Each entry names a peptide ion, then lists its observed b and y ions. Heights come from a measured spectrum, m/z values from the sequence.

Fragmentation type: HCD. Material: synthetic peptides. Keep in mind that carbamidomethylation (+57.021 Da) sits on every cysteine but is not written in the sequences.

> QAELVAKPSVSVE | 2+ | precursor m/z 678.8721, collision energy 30
1228.678   7 "y12"
1157.641   42 "y11"
1110.615   11 "b11"
1028.599   38 "y10"
1023.583   5 "b10"
915.515   81 "y9"
816.446   100 "y8"
745.409   38 "y7"
740.430   5 "b7"
617.314   97 "y6"
612.335   19 "b6"
555.811   7 "b11^2"
541.298   15 "b5"
442.230   33 "b4"
334.161   12 "y3"
329.146   82 "b3"
247.129   51 "y2"
200.103   68 "b2"
148.060   61 "y1"

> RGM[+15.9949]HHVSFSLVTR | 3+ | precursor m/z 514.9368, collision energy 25
1045.579   1 "y9"
908.520   28 "y8"
809.452   100 "y7"
734.352   1 "b6"
722.420   20 "y6"
693.851   1 "y12^2"
635.283   16 "b5"
634.322   5 "b11^2"
591.823   2 "y10^2"
584.788   4 "b10^2"
575.351   18 "y5"
528.246   4 "b9^2"
523.293   30 "y9^2"
498.224   36 "b4"
488.319   6 "y4"
484.730   4 "b8^2"
411.195   19 "b7^2"
375.235   5 "y3"
367.679   71 "b6^2"
318.145   82 "b5^2"
276.167   2 "y2"
249.616   1 "b4^2"
175.119   7 "y1"

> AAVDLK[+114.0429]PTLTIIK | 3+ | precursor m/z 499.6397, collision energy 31
1027.651   5 "y8"
785.513   100 "y7"
712.399   6 "b6"
688.460   12 "y6"
677.919   6 "y11^2"
628.385   4 "y10^2"
587.413   10 "y5"
570.871   9 "y9^2"
514.329   18 "y8^2"
474.329   11 "y4"
470.261   7 "b5"
393.260   27 "y7^2"
373.281   4 "y3"
357.177   9 "b4"
356.703   2 "b6^2"
260.197   8 "y2"
242.150   5 "b3"
147.113   8 "y1"
143.081   25 "b2"